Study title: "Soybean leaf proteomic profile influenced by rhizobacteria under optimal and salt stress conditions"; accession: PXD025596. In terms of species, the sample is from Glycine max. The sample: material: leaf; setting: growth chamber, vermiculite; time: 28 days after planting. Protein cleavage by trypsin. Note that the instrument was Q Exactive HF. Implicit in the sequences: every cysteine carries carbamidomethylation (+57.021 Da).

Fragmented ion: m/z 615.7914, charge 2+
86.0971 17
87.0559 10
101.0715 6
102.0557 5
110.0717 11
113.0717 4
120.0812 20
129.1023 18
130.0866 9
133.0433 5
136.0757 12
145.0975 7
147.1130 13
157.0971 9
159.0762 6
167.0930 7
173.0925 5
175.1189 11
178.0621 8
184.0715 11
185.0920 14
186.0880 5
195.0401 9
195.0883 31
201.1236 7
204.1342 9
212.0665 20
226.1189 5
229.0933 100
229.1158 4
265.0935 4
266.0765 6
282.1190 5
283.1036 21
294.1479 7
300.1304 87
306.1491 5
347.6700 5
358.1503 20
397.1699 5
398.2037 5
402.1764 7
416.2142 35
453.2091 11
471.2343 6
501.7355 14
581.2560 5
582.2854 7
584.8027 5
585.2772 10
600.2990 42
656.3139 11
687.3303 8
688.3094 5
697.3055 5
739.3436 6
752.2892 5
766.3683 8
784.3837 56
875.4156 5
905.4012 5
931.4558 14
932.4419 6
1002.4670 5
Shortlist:
  NNAFPSPSPDGK - 99%
Modifications: none
Chemical formula: C53H79N15O19
Theoretical neutral mass: 1229.5677 Da
Explained intensity: 62%
Cleavages seen: 8 of 11
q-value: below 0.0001
Measured neutral mass: 1229.568 Da
Order not fixed by the main ion series: P7-S8, P9-D10
Fragment ions: 87.0559 = a1 | 120.0812 = F immonium | 129.1023 = y1-H2O | 130.0866 = y1-NH3 | 147.1130 = y1 | 157.0971 = int. PS-CO | 185.0920 = int. PS | 186.0880 = int. NA | 204.1342 = y2 | 212.0665 = b2-NH3 | 229.0933 = b2 | 282.1190 = b3-H2O | 283.1036 = b3-NH3 | 300.1304 = b3 | 397.1699 = int. PSPD | 398.2037 = y4-H2O | 416.2142 = y4 | 581.2560 = int. PSPSPD | 582.2854 = y6-H2O | 600.2990 = y6 | 687.3303 = y7 | 766.3683 = y8-H2O | 784.3837 = y8 | 931.4558 = y9
Likely co-fragmented peptide: GHYLNATAGTCEEM(ox)M(ox)K [z=3] - 195.0883 = b2 | 294.1479 = y2 | 358.1503 = b3 | 471.2343 = b4 | 585.2772 = b5 | 656.3139 = b6